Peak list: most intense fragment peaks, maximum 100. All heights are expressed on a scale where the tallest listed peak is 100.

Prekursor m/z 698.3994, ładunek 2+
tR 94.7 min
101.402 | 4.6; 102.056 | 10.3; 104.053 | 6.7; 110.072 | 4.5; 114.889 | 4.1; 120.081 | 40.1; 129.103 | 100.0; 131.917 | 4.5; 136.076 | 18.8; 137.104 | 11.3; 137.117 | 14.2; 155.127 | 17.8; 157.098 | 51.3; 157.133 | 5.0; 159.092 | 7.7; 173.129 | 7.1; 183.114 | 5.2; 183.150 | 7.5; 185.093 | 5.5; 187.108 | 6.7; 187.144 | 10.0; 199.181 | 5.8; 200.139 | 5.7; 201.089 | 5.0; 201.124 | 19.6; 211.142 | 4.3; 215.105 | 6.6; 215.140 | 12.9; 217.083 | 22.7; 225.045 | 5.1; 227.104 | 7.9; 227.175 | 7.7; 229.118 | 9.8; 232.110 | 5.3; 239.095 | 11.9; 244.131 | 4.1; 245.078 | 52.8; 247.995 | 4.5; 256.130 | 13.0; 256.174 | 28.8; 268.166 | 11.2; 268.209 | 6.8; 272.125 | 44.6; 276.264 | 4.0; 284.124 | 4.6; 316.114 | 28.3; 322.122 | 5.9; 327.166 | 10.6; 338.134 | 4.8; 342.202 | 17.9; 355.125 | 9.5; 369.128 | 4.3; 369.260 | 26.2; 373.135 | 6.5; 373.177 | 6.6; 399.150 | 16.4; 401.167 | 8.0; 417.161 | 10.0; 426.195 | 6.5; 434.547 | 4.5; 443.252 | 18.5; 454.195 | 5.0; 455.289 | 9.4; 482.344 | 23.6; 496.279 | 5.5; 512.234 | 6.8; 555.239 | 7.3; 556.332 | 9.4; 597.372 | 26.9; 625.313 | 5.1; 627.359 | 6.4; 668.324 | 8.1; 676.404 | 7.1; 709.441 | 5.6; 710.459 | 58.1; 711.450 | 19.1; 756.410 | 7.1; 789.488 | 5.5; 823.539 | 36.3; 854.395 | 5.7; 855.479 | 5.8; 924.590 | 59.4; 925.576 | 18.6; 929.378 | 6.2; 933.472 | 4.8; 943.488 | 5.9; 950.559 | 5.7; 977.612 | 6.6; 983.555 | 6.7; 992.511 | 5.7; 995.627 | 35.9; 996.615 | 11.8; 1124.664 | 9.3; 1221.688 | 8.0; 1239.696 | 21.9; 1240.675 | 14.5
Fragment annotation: 155.127: y1 +K(+8), 256.174: y2 +T, 369.260: y3 +L, 482.344: y4 +I, 597.372: y5 +D, 710.459: y6 +I, 823.539: y7 +I, 924.590: y8 +T, 995.627: y9 +A, 1124.664: y10 +E, 1239.696: y11 +D, 157.098: b2 +GV, 272.125: b3 +D, 401.167: b4 +E, 137.117: y1-H2O, 977.612: y9-H2O, 1221.688: y11-H2O, 454.195: b5-H2O, 555.239: b6-H2O, 668.324: b7-H2O, 129.103: a2, 244.131: a3, 187.108: int. VD-CO, 187.144: int. TI-CO, 199.181: int. II-CO, 201.089: int. EA, 201.124: int. ID-CO, 215.105: int. VD, 215.140: int. TI, 217.083: int. DE-CO, 227.175: int. II, 229.118: int. ID, 245.078: int. DE, 316.114: int. DEA, 342.202: int. IID, 417.161: int. DEAT, 443.252: int. TIID, 455.289: int. IIDI, 102.056: E immonium
Best hit: GVDEATIIDILTK(+8)
Confidence: secure, 99%
Competing matches: none close
Mods: a heavy SILAC label on K13; Chemical formula: C55[13C]6H106N12[15N]2O22; Theoretical neutral mass: 1394.7748 Da; Precursor error: +6.8 ppm; Share of listed intensity explained: 65%; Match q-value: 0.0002; Source protein: Annexin A1 (ANXA1, P04083); Taxon: Homo sapiens; Neutral mass: 1394.784 Da; Order not fixed by the main ion series: G1-V2

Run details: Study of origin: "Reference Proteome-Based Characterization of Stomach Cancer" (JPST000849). Sampled organism(s): Homo sapiens. Sample details: strain: SNU-16; material: cells; health: stomach cancer; fraction: fraction 6. The protease used was trypsin. Precursors were fragmented using HCD; instrument: Q Exactive.